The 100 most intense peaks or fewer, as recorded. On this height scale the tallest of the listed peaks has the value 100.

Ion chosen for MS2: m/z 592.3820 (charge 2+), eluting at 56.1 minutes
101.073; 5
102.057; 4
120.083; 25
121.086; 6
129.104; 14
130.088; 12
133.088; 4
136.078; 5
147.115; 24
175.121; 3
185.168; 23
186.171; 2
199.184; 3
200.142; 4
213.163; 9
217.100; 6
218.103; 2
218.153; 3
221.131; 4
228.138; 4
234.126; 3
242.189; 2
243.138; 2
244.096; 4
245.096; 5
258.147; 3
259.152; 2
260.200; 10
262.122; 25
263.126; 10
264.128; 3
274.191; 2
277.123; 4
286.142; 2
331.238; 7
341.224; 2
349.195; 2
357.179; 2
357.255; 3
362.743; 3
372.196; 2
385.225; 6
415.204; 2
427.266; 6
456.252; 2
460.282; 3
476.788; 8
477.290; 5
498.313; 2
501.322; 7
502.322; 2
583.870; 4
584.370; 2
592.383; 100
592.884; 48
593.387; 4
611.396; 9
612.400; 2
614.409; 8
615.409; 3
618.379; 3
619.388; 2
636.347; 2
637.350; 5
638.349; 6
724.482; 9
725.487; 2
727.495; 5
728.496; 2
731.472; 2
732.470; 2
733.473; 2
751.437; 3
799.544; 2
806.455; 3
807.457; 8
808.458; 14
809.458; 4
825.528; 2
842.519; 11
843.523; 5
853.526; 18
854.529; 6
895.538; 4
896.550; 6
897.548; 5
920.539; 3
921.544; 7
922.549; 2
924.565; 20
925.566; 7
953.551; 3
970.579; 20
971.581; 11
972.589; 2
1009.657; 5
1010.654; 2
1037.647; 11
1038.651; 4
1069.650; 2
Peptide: RLDLLIEALK (0.99)
Modified residues: none | Cleavages seen: 7 of 9 | Species: Carnobacterium divergens | Observed mass: 1182.749 Da | Order not fixed by the main ion series: R1-D3
Fragment annotation:
| m/z | ion |
|---|---|
| 102.057 | immonium E |
| 129.104 | y1-H2O |
| 130.088 | y1-NH3 |
| 147.115 | y1 |
| 242.189 | y2-H2O |
| 260.200 | y2 |
| 331.238 | y3 |
| 362.743 | b6²⁺ |
| 385.225 | b3 |
| 427.266 | b7²⁺ |
| 460.282 | y4 |
| 498.313 | b4 |
| 583.870 | precursor-NH3²⁺ |
| 584.370 | precursor-NH3²⁺ isotope |
| 592.383 | precursor²⁺ |
| 592.884 | precursor²⁺ isotope |
| 593.387 | precursor²⁺ 2nd isotope |
| 611.396 | b5 |
| 612.400 | b5 isotope |
| 724.482 | b6 |
| 725.487 | b6 isotope |
| 799.544 | y7 |
| 825.528 | a7 |
| 853.526 | b7 |
| 854.529 | b7 isotope |
| 896.550 | y8-H2O |
| 897.548 | y8-H2O isotope |
| 924.565 | b8 |
| 925.566 | b8 isotope |
| 1009.657 | a9 |
| 1010.654 | a9 isotope |
| 1037.647 | b9 |
| 1038.651 | b9 isotope |
Apparently also in the isolation window: IVQDILNIVR [z=2] - y1 175.121, b2 213.163, y2 274.191, b3 341.224, b4 456.252, y4 501.322, y5 614.409, y6 727.495, y7 842.519, y8 970.579, y9 1069.650

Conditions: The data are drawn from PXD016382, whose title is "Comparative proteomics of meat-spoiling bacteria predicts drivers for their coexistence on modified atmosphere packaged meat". Conditions of this sample: material: bacterial cells; medium: meat simulation medium; time: exponential growth phase. Proteolysis was carried out with trypsin. Measured on Q Exactive HF-X (HCD).